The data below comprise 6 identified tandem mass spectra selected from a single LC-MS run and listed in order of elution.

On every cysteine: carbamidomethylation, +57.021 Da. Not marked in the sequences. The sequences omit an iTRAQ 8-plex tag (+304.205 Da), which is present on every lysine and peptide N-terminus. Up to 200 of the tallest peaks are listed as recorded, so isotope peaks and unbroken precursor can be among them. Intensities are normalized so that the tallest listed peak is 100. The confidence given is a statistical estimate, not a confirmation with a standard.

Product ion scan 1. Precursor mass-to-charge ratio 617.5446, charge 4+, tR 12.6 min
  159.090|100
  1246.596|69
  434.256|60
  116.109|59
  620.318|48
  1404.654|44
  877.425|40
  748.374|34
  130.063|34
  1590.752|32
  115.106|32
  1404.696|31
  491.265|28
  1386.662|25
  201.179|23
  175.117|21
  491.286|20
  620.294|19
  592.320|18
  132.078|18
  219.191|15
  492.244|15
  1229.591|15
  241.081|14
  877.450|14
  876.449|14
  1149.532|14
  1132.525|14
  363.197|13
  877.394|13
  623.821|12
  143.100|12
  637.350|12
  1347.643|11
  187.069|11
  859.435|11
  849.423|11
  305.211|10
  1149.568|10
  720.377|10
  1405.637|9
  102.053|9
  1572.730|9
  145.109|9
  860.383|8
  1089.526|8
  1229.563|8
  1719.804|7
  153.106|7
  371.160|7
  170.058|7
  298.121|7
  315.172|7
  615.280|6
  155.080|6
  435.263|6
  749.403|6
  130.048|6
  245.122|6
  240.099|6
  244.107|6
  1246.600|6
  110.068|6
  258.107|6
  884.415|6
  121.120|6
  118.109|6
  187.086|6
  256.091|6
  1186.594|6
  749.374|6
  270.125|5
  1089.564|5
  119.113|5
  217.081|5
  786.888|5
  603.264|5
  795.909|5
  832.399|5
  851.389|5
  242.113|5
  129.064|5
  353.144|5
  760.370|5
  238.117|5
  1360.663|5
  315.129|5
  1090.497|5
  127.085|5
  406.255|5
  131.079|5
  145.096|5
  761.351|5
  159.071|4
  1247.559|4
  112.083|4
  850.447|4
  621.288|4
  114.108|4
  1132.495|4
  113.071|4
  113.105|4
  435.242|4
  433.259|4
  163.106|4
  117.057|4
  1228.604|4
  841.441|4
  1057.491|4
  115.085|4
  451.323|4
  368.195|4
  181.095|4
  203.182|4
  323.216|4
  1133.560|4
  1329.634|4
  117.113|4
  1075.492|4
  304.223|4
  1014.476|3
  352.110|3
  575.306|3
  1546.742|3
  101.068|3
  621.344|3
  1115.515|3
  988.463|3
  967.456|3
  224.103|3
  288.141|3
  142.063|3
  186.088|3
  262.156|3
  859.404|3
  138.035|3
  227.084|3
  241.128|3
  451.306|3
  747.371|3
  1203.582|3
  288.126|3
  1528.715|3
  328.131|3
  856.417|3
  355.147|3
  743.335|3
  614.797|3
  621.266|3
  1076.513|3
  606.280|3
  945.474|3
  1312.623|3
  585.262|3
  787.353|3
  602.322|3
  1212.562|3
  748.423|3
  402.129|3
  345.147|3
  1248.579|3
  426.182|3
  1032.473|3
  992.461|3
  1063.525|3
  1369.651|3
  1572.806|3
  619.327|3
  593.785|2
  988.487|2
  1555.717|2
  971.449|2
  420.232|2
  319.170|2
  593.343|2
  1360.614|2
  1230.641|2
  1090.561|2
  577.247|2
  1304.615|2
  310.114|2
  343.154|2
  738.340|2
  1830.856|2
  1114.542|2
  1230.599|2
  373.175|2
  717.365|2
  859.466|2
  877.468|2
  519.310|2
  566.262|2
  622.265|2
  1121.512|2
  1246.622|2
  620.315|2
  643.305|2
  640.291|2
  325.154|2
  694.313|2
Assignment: EGEQEWGTPGSEVREETSR
ID confidence: 99%
PTMs: only the fixed ones; Molecular formula: C95[13C]7H159N30[15N]O40; Mass error: -2.9 ppm
Fragment ions:
m/z 102.053: imm. E
m/z 113.105: reporter
m/z 114.108: reporter
m/z 115.106: reporter
m/z 116.109: reporter
m/z 117.113: reporter
m/z 118.109: reporter
m/z 119.113: reporter
m/z 121.120: reporter
m/z 127.085: int. PG-CO
m/z 155.080: int. PG
m/z 159.090: imm. W
m/z 175.117: y1
m/z 187.069: int. GE
m/z 217.081: int. SE
m/z 224.103: int. PGS-H2O
m/z 240.099: int. EQ-H2O
m/z 242.113: int. PGS
m/z 244.107: int. WG
m/z 245.122: y2-NH3
m/z 258.107: int. EQ
m/z 305.211: tag ion
m/z 315.129: int. GEQ
m/z 363.197: y3
m/z 406.255: a1
m/z 434.256: b1
m/z 435.263: b1 13C
m/z 491.286: b2
m/z 492.244: y4
m/z 566.262: y10-H2O²⁺
m/z 592.320: a3
m/z 603.264: y5-H2O
m/z 614.797: y11-H2O²⁺
m/z 615.280: y11-NH3²⁺
m/z 620.318: b3
m/z 621.288: y5
m/z 694.313: y13-NH3²⁺
m/z 720.377: a4
m/z 748.374: b4
m/z 749.374: b4 13C
m/z 760.370: y6-NH3
m/z 786.888: y14-H2O²⁺
m/z 787.353: y14-NH3²⁺
m/z 849.423: a5
m/z 851.389: y15-H2O²⁺
m/z 859.404: b5-H2O
m/z 859.435: y7-NH3
m/z 860.383: y15²⁺
m/z 876.449: y7
m/z 877.425: b5
m/z 877.450: y7 13C
m/z 988.463: b15²⁺
m/z 1075.492: y9-NH3
m/z 1132.525: y10-NH3
m/z 1149.532: y10
m/z 1228.604: y11-H2O
m/z 1229.563: y11-NH3
m/z 1246.600: y11
m/z 1329.634: y12-H2O
m/z 1347.643: y12
m/z 1386.662: y13-H2O
m/z 1404.654: y13
m/z 1572.730: y14-H2O
m/z 1590.752: y14
m/z 1719.804: y15
m/z 1830.856: y16-NH3

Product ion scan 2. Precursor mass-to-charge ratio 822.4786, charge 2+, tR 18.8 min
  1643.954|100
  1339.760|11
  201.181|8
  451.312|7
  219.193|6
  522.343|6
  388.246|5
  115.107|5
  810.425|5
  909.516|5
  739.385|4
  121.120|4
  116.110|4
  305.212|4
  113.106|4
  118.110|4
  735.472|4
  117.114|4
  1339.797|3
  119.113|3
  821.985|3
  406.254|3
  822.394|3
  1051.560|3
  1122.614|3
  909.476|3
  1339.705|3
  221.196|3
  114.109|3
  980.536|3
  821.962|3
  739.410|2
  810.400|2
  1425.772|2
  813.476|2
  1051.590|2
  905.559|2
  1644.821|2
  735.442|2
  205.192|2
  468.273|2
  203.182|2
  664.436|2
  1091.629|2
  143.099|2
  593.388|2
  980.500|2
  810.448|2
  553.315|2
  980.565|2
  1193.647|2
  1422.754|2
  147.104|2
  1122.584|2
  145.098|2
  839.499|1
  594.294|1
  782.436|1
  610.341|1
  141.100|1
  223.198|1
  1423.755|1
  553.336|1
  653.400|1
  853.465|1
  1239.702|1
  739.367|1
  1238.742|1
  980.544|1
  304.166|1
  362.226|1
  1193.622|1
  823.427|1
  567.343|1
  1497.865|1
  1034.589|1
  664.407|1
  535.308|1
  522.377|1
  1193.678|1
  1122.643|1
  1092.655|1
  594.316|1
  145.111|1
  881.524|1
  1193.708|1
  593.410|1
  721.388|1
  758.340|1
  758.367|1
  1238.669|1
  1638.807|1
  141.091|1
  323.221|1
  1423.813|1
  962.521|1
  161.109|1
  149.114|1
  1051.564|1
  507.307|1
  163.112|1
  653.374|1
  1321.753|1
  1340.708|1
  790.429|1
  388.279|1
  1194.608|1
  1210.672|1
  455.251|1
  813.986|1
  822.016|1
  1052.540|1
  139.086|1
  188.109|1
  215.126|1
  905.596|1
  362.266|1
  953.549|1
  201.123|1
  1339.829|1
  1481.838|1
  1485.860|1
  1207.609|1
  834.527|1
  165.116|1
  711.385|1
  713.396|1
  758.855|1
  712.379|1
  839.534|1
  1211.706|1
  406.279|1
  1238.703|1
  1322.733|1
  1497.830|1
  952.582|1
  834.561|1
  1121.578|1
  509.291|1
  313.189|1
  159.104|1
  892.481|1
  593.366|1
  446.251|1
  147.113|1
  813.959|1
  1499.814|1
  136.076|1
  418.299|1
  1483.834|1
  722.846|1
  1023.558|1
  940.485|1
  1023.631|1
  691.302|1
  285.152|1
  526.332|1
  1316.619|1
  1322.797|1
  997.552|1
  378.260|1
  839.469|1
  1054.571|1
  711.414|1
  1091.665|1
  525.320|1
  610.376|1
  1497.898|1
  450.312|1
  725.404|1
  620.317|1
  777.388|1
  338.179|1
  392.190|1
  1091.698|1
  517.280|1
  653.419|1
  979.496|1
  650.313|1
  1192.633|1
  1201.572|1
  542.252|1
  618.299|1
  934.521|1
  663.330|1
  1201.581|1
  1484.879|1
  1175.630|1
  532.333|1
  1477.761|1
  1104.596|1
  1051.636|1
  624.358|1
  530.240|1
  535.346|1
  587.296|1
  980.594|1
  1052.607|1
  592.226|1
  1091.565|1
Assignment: TFGEAVAAAAK
ID confidence: 99%
PTMs: only the fixed ones; Molecular formula: C60[13C]14H122N18[15N]2O21; Mass error: -4.7 ppm
Fragment ions:
m/z 113.106: reporter
m/z 114.109: reporter
m/z 115.107: reporter
m/z 116.110: reporter
m/z 117.114: reporter
m/z 118.110: reporter
m/z 119.113: reporter
m/z 121.120: reporter
m/z 305.212: tag ion
m/z 378.260: a1
m/z 406.254: b1
m/z 451.312: y1
m/z 509.291: y8-NH3²⁺
m/z 522.343: y2
m/z 535.308: b2-H2O
m/z 553.336: b2
m/z 593.388: y3
m/z 610.341: b3
m/z 664.436: y4
m/z 721.388: b4-H2O
m/z 735.472: y5
m/z 739.385: b4
m/z 810.425: b5
m/z 813.476: precursor-H2O²⁺
m/z 813.959: precursor-NH3²⁺
m/z 834.527: y6
m/z 905.559: y7
m/z 909.516: b6
m/z 962.521: b7-H2O
m/z 980.536: b7
m/z 1034.589: y8
m/z 1051.560: b8
m/z 1091.629: y9
m/z 1104.596: b9-H2O
m/z 1122.614: b9
m/z 1175.630: b10-H2O
m/z 1193.647: b10
m/z 1238.703: y10
m/z 1643.954: precursor

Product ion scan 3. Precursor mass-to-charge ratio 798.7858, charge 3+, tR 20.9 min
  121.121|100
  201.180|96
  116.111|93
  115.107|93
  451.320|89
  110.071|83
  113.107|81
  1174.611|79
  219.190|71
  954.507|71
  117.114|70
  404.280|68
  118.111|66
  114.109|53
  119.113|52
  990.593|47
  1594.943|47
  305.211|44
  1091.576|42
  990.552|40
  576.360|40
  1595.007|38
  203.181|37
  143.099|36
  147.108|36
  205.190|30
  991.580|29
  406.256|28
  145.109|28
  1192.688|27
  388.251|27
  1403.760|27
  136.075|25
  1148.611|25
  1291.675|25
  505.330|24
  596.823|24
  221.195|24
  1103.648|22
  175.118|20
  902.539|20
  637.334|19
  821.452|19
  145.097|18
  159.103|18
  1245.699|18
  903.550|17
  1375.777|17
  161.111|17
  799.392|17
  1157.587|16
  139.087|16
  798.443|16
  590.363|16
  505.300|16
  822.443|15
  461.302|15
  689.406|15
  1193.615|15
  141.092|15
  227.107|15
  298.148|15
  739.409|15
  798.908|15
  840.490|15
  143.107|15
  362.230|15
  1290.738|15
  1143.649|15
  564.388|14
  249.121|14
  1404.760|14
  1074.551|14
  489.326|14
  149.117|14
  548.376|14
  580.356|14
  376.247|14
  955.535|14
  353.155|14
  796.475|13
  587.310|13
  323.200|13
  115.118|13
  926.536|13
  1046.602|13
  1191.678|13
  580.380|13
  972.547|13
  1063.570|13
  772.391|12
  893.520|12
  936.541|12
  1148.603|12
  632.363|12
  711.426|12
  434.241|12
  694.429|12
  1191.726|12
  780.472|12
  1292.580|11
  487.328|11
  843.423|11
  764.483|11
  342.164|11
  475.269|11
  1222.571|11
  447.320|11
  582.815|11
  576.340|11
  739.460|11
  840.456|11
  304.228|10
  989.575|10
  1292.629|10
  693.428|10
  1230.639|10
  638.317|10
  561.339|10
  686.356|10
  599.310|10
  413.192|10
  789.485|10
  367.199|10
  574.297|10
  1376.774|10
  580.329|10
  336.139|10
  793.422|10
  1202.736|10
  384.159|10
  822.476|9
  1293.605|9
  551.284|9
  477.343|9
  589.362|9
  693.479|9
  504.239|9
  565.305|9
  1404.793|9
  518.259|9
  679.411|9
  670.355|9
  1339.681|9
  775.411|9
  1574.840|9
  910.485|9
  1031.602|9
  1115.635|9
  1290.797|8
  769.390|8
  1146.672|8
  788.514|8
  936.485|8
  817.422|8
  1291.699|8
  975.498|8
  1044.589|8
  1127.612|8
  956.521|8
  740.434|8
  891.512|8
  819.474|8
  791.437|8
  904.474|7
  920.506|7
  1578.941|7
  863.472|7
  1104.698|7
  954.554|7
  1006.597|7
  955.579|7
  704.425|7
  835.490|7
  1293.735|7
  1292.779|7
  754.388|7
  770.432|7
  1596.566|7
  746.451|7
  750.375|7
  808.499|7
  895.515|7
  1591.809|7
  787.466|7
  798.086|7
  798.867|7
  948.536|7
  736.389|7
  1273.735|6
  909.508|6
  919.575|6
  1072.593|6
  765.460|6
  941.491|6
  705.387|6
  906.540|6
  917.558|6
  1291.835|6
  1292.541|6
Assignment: TVAYTNHTVLPEALEK
ID confidence: 99%
PTMs: only the fixed ones; Molecular formula: C94[13C]14H176N26[15N]2O32; Mass error: -2.5 ppm
Fragment ions:
m/z 110.071: imm. H
m/z 113.107: reporter
m/z 114.109: reporter
m/z 115.107: reporter
m/z 115.118: reporter
m/z 116.111: reporter
m/z 117.114: reporter
m/z 118.111: reporter
m/z 119.113: reporter
m/z 121.121: reporter
m/z 136.075: imm. Y
m/z 305.211: tag ion
m/z 353.155: int. TNH
m/z 406.256: b1
m/z 451.320: y1
m/z 487.328: b2-H2O
m/z 505.330: b2
m/z 548.376: a3
m/z 576.360: b3
m/z 580.356: y2
m/z 596.823: b8²⁺
m/z 637.334: b9-H2O²⁺
m/z 764.483: y4
m/z 819.474: y12-H2O²⁺
m/z 822.476: b5-H2O
m/z 840.490: b5
m/z 893.520: y5
m/z 954.507: b6
m/z 972.547: y6-H2O
m/z 990.593: y6
m/z 1074.551: b7-NH3
m/z 1091.576: b7
m/z 1103.648: y7
m/z 1174.611: b8-H2O
m/z 1202.736: y8
m/z 1291.675: b9
m/z 1376.774: a10
m/z 1404.793: b10

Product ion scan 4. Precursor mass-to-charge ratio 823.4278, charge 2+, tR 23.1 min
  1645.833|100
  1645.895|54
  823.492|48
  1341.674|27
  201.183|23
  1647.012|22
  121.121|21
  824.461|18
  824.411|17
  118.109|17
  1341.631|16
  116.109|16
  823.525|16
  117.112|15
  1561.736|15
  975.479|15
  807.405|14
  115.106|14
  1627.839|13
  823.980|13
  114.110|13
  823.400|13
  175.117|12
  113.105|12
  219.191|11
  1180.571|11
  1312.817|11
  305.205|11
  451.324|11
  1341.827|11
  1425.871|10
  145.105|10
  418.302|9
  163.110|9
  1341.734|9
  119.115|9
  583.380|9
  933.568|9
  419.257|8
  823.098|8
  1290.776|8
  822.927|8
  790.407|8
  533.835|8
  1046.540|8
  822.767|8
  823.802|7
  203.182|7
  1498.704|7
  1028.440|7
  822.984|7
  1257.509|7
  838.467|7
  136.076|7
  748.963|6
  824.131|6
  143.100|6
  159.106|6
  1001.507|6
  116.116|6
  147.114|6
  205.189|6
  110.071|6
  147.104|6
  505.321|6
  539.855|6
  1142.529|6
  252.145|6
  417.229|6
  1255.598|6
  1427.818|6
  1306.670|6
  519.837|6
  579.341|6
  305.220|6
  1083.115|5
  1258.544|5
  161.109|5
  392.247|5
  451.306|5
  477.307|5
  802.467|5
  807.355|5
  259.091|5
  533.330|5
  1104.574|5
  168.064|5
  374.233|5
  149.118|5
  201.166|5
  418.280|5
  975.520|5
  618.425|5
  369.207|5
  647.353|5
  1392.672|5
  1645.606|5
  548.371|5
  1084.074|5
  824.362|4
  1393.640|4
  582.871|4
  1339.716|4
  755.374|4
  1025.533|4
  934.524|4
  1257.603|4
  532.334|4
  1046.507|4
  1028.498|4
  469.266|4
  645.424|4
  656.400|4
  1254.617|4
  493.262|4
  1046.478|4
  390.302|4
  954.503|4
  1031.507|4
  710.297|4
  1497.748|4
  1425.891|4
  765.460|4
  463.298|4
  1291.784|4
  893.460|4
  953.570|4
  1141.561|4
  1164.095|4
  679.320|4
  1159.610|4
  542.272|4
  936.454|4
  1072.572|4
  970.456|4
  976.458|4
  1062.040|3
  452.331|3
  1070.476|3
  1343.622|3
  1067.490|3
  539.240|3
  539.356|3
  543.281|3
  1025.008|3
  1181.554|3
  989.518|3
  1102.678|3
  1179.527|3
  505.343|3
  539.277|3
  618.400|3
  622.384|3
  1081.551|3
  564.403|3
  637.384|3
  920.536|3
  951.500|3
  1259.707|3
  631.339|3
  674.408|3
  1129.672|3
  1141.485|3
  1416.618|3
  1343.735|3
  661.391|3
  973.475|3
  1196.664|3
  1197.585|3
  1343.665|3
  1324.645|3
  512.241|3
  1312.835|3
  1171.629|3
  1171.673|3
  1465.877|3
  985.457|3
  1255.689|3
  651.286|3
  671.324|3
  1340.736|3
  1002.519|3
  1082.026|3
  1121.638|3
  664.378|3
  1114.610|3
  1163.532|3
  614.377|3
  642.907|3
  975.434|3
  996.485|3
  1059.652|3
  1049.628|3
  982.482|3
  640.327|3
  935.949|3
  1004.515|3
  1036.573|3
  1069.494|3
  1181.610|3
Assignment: SLLNENEYGFR
ID confidence: 90%
PTMs: only the fixed ones; Molecular formula: C66[13C]7H112N19[15N]O23; Mass error: -0.2 ppm
Fragment ions:
m/z 113.105: reporter
m/z 114.110: reporter
m/z 115.106: reporter
m/z 116.109: reporter
m/z 116.116: reporter
m/z 117.112: reporter
m/z 118.109: reporter
m/z 119.115: reporter
m/z 121.121: reporter
m/z 136.076: imm. Y
m/z 175.117: y1
m/z 392.247: b1
m/z 505.321: b2
m/z 542.272: y4
m/z 618.425: b3
m/z 671.324: y5
m/z 975.520: b6
m/z 1028.440: y8
m/z 1104.574: b7
m/z 1254.617: y10
m/z 1306.670: b9-H2O
m/z 1324.645: b9
m/z 1645.833: precursor

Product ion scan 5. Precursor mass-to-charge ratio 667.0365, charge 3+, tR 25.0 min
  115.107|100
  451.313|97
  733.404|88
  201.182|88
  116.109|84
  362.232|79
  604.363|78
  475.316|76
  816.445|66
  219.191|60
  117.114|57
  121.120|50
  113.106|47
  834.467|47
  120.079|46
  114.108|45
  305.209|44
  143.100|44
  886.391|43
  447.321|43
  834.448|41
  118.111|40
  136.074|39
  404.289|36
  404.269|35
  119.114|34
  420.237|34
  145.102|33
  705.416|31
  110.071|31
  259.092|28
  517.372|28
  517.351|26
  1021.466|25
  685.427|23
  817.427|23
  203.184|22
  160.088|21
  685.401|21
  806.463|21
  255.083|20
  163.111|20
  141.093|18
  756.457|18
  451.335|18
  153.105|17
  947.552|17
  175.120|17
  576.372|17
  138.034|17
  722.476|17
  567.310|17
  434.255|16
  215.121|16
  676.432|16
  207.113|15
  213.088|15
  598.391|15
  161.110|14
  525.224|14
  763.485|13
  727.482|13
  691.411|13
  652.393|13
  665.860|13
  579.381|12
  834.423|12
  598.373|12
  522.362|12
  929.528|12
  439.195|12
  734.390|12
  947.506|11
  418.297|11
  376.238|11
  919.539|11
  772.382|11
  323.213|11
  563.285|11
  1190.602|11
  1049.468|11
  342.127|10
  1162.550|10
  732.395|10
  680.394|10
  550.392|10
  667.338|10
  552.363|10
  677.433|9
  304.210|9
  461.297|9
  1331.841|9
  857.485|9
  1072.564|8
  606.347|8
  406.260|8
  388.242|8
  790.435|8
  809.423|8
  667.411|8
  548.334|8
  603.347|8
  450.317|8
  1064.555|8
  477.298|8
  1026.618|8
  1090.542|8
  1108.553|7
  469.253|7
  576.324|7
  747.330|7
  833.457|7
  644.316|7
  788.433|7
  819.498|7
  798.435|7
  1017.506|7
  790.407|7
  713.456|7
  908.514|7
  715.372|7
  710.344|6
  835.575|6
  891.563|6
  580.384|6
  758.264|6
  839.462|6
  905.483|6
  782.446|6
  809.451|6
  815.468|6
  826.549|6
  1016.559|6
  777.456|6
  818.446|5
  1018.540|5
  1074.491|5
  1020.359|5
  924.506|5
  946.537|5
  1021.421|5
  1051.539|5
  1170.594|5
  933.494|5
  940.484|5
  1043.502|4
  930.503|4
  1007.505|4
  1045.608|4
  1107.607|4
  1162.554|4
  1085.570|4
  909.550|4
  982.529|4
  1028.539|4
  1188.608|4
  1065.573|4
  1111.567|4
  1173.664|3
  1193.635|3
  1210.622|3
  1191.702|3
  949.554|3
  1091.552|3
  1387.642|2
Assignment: DFIENQGPMLVK
ID confidence: 90%
PTMs: only the fixed ones; Molecular formula: C76[13C]14H147N21[15N]2O25S; Mass error: -9.6 ppm
Fragment ions:
m/z 113.106: reporter
m/z 114.108: reporter
m/z 115.107: reporter
m/z 116.109: reporter
m/z 117.114: reporter
m/z 118.111: reporter
m/z 119.114: reporter
m/z 121.120: reporter
m/z 305.209: tag ion
m/z 420.237: b1
m/z 451.313: y1
m/z 550.392: y2
m/z 567.310: b2
m/z 652.393: a3
m/z 680.394: b3
m/z 790.435: y11²⁺
m/z 809.423: b4
m/z 891.563: y5
m/z 1051.539: b6
m/z 1090.542: b7-H2O
m/z 1091.552: b7-H2O 13C
m/z 1108.553: b7
m/z 1173.664: y8-NH3

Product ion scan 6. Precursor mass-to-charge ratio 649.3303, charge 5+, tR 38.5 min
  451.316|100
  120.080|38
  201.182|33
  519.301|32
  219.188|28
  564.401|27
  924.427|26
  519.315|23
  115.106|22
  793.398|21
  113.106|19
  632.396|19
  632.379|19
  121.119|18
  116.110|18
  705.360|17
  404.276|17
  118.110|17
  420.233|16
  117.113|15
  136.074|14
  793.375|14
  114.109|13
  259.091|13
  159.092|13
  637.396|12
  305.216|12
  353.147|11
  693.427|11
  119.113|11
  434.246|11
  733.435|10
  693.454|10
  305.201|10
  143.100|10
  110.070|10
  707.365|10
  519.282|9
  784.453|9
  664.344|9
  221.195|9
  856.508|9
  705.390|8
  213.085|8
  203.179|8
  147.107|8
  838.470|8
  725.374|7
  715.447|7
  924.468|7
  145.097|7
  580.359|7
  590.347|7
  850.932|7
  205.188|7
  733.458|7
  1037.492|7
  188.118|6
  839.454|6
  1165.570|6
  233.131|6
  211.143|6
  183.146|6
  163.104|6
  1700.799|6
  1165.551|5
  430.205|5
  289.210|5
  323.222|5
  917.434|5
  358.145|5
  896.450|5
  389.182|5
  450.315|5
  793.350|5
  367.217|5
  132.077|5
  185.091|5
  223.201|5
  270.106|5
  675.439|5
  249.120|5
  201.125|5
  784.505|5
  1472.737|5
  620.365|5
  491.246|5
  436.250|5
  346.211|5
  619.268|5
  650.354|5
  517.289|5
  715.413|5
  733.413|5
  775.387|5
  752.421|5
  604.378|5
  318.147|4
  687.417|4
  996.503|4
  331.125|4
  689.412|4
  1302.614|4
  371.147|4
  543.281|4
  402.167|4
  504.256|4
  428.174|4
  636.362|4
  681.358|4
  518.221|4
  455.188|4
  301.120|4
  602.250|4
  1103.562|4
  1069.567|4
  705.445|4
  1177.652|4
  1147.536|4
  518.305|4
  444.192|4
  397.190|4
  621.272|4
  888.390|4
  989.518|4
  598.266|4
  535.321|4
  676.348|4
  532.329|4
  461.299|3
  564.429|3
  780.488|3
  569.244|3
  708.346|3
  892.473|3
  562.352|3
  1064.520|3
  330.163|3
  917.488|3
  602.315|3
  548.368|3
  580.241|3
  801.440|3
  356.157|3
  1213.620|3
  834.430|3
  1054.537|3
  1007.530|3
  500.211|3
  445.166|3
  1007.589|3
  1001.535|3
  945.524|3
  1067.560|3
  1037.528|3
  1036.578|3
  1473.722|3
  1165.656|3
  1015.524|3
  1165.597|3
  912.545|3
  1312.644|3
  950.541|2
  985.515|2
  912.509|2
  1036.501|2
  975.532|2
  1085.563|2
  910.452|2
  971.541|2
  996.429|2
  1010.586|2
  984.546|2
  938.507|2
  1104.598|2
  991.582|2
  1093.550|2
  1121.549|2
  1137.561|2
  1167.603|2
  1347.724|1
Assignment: VDLTPDGTFTFSASAGSADNQYELK
ID confidence: 90%
PTMs: only the fixed ones; Molecular formula: C129[13C]14H220N34[15N]2O49; Mass error: -2.7 ppm
Fragment ions:
m/z 113.106: reporter
m/z 114.109: reporter
m/z 115.106: reporter
m/z 116.110: reporter
m/z 117.113: reporter
m/z 118.110: reporter
m/z 119.113: reporter
m/z 121.119: reporter
m/z 136.074: imm. Y
m/z 270.106: int. PDG
m/z 330.163: int. DLT
m/z 331.125: int. GSAD
m/z 404.276: b1
m/z 451.316: y1
m/z 518.221: int. PDGTF
m/z 519.315: b2
m/z 564.401: y2
m/z 619.268: int. PDGTFT
m/z 632.396: b3
m/z 675.439: y3-H2O
m/z 693.454: y3
m/z 705.445: a4
m/z 733.435: b4
m/z 856.508: y4
m/z 945.524: b6
m/z 984.546: y5
m/z 1085.563: b8-H2O
m/z 1213.620: y7

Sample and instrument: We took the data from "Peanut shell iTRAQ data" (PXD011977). The sample under study is from Arachis hypogaea. Experimental condition: run type: fraction series; material: shell; extract: high-pH reversed-phase peptide fraction; itraq channels: mixed treatment conditions. The protease here was trypsin. Spectra from TripleTOF 5600.